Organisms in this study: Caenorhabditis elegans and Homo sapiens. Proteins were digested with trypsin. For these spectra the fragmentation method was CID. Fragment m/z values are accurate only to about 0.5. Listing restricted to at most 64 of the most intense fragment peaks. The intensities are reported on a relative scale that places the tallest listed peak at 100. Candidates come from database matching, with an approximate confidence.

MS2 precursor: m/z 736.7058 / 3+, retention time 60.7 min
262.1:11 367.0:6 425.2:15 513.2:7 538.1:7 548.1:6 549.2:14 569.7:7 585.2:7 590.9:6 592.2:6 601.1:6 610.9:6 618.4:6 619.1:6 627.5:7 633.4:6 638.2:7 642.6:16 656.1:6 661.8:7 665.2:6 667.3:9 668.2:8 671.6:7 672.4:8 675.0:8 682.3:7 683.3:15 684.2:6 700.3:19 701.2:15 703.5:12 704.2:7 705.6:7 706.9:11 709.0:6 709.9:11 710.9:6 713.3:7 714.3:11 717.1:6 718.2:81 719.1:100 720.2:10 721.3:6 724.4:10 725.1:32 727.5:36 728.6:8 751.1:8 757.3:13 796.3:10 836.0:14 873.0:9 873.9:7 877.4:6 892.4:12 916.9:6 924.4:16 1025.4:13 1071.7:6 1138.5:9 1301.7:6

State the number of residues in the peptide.
19 amino acid residues.

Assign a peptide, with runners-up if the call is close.
ELKDLGADEVITQEELYSR - 99%

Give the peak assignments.
262.1: y2; 425.2: y3; 538.1: y4; 667.3: y5; 796.3: y6; 924.4: y7; 1025.4: y8; 513.2: y8(2+); 1138.5: y9; 569.7: y9(2+); 727.5: b7; 592.2: b11(2+); 642.6: b12(2+); 706.9: b13(2+); 836.0: b15(2+); 892.4: b16(2+); 638.2: b6-18; 728.6: b7 iso1

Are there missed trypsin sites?
Number missed: 1, directly after K3.

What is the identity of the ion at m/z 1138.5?
At m/z 1138.5 the ion is y9, which denotes the last 9 residues (ITQEELYSR), charge 1+.